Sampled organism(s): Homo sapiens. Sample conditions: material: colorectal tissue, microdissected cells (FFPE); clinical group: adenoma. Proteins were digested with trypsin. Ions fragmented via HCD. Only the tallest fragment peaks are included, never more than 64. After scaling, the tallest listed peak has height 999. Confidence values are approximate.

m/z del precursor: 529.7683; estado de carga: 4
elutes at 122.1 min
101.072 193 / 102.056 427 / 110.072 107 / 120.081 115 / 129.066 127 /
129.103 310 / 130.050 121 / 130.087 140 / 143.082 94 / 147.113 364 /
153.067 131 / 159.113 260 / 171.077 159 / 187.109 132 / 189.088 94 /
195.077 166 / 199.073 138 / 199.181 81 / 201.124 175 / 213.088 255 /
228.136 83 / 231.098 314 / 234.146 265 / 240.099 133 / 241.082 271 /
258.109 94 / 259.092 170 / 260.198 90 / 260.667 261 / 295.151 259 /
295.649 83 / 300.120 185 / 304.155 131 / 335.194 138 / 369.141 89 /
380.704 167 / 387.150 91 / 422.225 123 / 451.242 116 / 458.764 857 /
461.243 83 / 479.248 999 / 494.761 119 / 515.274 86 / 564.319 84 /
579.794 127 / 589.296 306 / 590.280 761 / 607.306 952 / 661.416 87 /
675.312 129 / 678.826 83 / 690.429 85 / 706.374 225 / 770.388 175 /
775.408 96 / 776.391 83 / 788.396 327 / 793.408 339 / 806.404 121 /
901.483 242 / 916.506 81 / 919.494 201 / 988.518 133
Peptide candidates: {"EEPLHSIISSTESVQGSTSK": "confident, 99%"}
Modifications: none
Elemental formula: C88H146N24O36
Precursor error: +5.2 ppm
Explained intensity: 68%
Cleavages seen: 11 of 19
Residues the ladder does not order: P3-I7, S9-E12
Identified fragments:
m/z 479.248: y5+
m/z 607.306: y6+
m/z 590.280: y6-NH3+
m/z 102.056: a1+
m/z 147.113: y1+
m/z 793.408: y8+
m/z 788.396: b7-H2O+
m/z 231.098: a2+
m/z 129.103: y1-H2O+
m/z 589.296: y6-H2O+
m/z 241.082: b2-H2O+
m/z 234.146: y2+
m/z 159.113: SV-CO internal
m/z 295.151: y6-H2O++
m/z 901.483: b8-H2O+
m/z 706.374: y7+
m/z 919.494: b8+
m/z 101.072: imm(Q)
m/z 201.124: SI internal
m/z 259.092: b2+
m/z 171.077: ST-H2O internal
m/z 130.087: y1-NH3+
m/z 335.194: y3+
m/z 988.518: b9-H2O+
m/z 187.109: SV internal
m/z 304.155: y6++
m/z 675.312: b6-H2O+
m/z 422.225: y4+
m/z 806.404: b7+
m/z 494.761: b9-H2O++
m/z 451.242: b8-H2O++
m/z 110.072: imm(H)
m/z 189.088: ST internal
m/z 228.136: VQ internal